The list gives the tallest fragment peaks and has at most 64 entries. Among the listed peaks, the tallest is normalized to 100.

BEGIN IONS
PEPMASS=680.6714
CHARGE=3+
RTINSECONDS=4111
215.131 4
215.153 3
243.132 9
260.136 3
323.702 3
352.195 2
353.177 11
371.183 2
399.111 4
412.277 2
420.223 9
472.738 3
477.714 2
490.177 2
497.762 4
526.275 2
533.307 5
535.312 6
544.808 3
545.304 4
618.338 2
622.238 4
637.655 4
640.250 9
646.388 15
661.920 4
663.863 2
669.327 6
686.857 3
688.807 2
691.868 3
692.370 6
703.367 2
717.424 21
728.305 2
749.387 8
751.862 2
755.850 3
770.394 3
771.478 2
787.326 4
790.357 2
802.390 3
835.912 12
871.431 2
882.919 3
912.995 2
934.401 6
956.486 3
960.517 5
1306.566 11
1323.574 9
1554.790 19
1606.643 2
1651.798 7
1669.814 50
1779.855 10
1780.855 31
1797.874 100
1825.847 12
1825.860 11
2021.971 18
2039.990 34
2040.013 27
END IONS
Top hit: EIQDGDFFKNEALLAAMK, 99%
Mods: none
Elemental formula: C91H142N22O29S
Calculated mass: 2039.0034 Da
Error: -5.4 ppm
Explained intensity: 69%
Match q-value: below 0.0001
Observed mass: 2038.992 Da
Residues the ladder does not order: N10-E11, A15-K18
Labelled peaks:
| m/z | ion |
|---|---|
| 243.132 | b2 |
| 323.702 | y6++ |
| 353.177 | b3-H2O |
| 371.183 | b3 |
| 420.223 | y4 |
| 533.307 | y5 |
| 544.808 | y10++ |
| 618.338 | y11++ |
| 637.655 | y17+++ |
| 640.250 | b6-H2O |
| 646.388 | y6 |
| 688.807 | b12-H2O++ |
| 691.868 | y12++ |
| 717.424 | y7 |
| 749.387 | y13++ |
| 787.326 | b7-H2O |
| 802.390 | b14-NH3++ |
| 934.401 | b8-H2O |
| 960.517 | y9 |
| 1306.566 | b11-NH3 |
| 1323.574 | b11 |
| 1554.790 | y14 |
| 1651.798 | y15-H2O |
| 1669.814 | y15 |
| 1779.855 | y16-H2O |
| 1780.855 | y16-NH3 |
| 1797.874 | y16 |
| 2039.990 | precursor |

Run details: Protease used: trypsin.